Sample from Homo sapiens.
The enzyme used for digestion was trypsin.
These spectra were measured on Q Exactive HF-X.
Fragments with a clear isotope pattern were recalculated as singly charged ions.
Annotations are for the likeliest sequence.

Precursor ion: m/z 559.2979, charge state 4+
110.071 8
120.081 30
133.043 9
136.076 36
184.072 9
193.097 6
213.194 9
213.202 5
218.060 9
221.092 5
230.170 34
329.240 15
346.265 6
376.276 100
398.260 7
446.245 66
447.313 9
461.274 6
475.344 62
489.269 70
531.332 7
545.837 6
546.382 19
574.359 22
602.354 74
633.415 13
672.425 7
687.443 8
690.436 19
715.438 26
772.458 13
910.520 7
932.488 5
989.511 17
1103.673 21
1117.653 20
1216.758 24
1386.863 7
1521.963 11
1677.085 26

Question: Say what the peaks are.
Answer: Imm-F = 120.08, Imm-C(cam) = 133.04, Imm-Y = 136.08, int(GY-CO) = 193.10, int(GC[Carbamidomethyl]) = 218.06, int(GY) = 221.09, cleaved tag = 230.17, b1 = 329.24, y1 = 376.28, a2 = 461.27, y2 = 475.34, b2 = 489.27, y3 = 546.38, a3 = 574.36, b3 = 602.35, y4 = 633.42, y5-H2O = 672.43, a4 = 687.44, y5 = 690.44, b4 = 715.44, b5 = 772.46, y7 = 910.52, b6 = 932.49, b7 = 989.51

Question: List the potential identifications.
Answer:
1. [TMT6plex]-VC[Carbamidomethyl]LIGC[Carbamidomethyl]GFSTGYGSAVK[TMT6plex] [0.99]